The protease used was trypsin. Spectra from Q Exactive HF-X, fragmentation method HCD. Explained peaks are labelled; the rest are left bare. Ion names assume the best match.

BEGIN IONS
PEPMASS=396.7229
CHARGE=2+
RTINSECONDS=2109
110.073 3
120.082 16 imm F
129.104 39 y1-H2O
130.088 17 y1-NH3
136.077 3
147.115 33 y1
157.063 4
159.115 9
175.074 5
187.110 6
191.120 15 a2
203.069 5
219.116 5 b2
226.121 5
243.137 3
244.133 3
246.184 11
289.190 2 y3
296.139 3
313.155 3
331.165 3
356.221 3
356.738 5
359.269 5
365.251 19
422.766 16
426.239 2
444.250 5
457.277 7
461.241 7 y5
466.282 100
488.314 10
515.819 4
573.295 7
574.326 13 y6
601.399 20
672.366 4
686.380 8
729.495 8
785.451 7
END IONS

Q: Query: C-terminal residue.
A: K (lysine).

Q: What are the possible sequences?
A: AFLGDAAK
Chance of being right: 98%